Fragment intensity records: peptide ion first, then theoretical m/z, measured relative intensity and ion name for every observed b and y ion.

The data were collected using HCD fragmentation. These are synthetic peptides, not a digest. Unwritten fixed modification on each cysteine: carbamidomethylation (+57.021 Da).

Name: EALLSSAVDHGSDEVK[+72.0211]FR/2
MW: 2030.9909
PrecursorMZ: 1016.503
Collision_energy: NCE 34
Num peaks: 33
175.119 27 y1
201.087 50 b2
314.171 62 b3
322.187 9 y2
427.255 10 b4
514.287 3 b5
522.303 11 y3
573.781 16 y9 2+
601.319 4 b6
621.372 15 y4
631.294 7 y10 2+
680.828 6 y11 2+
716.347 8 y12 2+
750.414 37 y5
759.863 15 y13 2+
803.379 26 y14 2+
859.921 20 y15 2+
865.441 8 y6
916.463 9 y16 2+
952.473 21 y7
1009.495 84 y8
1023.511 8 b10
1080.532 4 b11
1146.554 100 y9
1261.581 82 y10
1282.591 4 b13
1360.649 42 y11
1411.634 5 b14
1431.686 28 y12
1510.702 11 b15
1518.718 32 y13
1605.750 53 y14
1718.834 9 y15

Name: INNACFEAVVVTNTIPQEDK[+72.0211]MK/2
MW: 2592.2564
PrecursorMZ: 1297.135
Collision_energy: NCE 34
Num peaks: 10
228.134 5 b2
413.214 5 b4
478.269 11 y3
593.296 10 y4
947.450 100 y7
1060.534 6 y8
1376.673 9 y11
1475.741 9 y12
1533.737 6 b14
1574.809 7 y13

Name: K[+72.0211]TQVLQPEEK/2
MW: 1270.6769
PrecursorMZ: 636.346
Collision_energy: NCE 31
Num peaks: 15
147.113 25 y1
276.155 19 y2
302.171 34 b2
405.198 5 y3
430.230 24 b3
502.251 100 y4
529.298 16 b4
563.293 1 b9 2+
630.309 9 y5
642.382 5 b5
743.393 37 y6
770.441 7 b6
842.462 32 y7
970.520 17 y8
1071.568 17 y9

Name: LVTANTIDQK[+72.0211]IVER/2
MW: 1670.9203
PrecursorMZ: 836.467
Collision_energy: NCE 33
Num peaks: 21
175.119 24 y1
213.160 38 b2
304.162 19 y2
314.207 19 b3
385.245 3 b4
403.230 30 y3
499.287 4 b5
516.314 19 y4
600.335 3 b6
635.356 4 b11 2+
716.430 19 y5
844.489 46 y6
956.505 1 b9
959.516 100 y7
1072.600 59 y8
1156.621 3 b10
1173.647 49 y9
1287.690 61 y10
1358.727 29 y11
1459.775 46 y12
1558.844 2 y13

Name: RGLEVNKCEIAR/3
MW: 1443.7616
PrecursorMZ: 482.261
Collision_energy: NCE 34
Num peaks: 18
175.119 48 y1
214.130 2 b2
246.156 9 y2
324.660 4 y5 2+
327.214 14 b3
359.240 31 y3
388.708 6 y6 2+
456.257 81 b4
479.250 6 b8 2+
488.283 59 y4
543.772 2 b9 2+
555.325 33 b5
648.313 100 y5
669.368 31 b6
776.408 19 y6
797.463 15 b7
890.451 12 y7
957.493 6 b8

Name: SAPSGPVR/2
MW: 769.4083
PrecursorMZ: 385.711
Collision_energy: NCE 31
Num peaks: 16
159.076 15 b2
175.119 8 y1
214.634 1 y4 2+
256.129 1 b3
258.150 1 y5 2+
274.187 1 y2
306.677 100 y6 2+
342.195 1 y7 2+
343.161 1 b4
371.240 3 y3
400.183 1 b5
428.262 23 y4
497.235 1 b6
515.294 50 y5
612.346 39 y6
683.383 1 y7

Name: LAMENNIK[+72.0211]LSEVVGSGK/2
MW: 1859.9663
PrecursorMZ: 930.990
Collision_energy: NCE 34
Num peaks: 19
147.113 31 y1
185.128 47 b2
204.134 24 y2
291.166 18 y3
316.169 12 b3
348.188 97 y4
445.212 12 b4
447.256 71 y5
546.325 35 y6
673.297 16 b6
675.367 19 y7
762.399 66 y8
786.381 11 b7
875.483 70 y9
986.498 10 b8
1075.599 100 y10
1188.683 24 y11
1302.726 16 y12
1416.769 18 y13

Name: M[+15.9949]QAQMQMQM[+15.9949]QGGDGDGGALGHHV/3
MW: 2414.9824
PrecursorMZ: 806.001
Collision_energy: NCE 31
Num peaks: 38
255.145 51 y2
276.101 100 b2
281.658 1 y5 2+
317.177 1 y6 2+
345.688 6 y7 2+
347.138 51 b3
374.198 5 y8 2+
392.204 19 y3
449.226 50 y4
460.223 12 y10 2+
475.197 42 b4
517.736 5 y11 2+
546.247 9 y12 2+
562.310 17 y5
574.758 13 y13 2+
606.237 31 b5
633.347 16 y6
638.787 3 y14 2+
690.368 10 y7
712.305 13 y15 2+
734.296 40 b6
747.390 56 y8
776.334 11 y16 2+
841.854 2 y17 2+
862.417 5 y9
905.883 4 y18 2+
919.438 40 y10
971.404 1 y19 2+
993.395 14 b8
1034.465 17 y11
1035.433 11 y20 2+
1070.952 3 y21 2+
1091.486 20 y12
1140.430 11 b9
1148.508 57 y13
1268.489 5 b10
1423.602 1 y15
1551.661 2 y16